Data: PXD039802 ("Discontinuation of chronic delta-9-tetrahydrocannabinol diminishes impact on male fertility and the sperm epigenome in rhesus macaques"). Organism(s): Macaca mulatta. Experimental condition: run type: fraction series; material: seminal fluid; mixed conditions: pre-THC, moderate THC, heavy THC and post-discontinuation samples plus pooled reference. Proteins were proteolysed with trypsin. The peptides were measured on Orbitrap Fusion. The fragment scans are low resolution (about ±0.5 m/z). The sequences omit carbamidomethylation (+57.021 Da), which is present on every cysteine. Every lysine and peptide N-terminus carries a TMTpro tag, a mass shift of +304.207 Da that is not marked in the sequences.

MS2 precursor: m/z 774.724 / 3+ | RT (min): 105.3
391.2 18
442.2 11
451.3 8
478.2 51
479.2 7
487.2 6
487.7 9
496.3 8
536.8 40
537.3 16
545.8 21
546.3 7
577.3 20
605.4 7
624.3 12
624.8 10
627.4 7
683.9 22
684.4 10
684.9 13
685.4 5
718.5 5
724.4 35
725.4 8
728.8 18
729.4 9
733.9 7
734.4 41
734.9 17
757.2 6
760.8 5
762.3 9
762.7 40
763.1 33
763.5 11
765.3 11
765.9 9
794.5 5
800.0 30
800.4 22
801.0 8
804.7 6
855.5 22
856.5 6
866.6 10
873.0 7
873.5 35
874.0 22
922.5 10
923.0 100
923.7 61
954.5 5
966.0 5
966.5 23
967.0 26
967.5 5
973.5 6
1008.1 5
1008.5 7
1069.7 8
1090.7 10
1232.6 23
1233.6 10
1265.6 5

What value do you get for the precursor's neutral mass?
2321.150 Da, which is the difference m/z − 1.00728 multiplied by 3.

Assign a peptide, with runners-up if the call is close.
TQALDGTVYDVMFVSTDR (confident, 99%)

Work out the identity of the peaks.
391.2 is y3; 478.2 is y4; 479.2 is y4 iso1; 577.3 is y5; 605.4 is b3; 627.4 is b9^2; 718.5 is b4; 724.4 is y6; 725.4 is y6 iso1; 734.4 is b11^2; 800.0 is b12^2; 855.5 is y7; 856.5 is y7 iso1; 873.5 is b13^2; 923.0 is b14^2; 954.5 is y8; 966.5 is b15^2; 973.5 is b7-H2O; 1008.1 is b16-H2O^2; 1069.7 is y9; 1090.7 is b8; 1232.6 is y10; 1233.6 is y10 iso1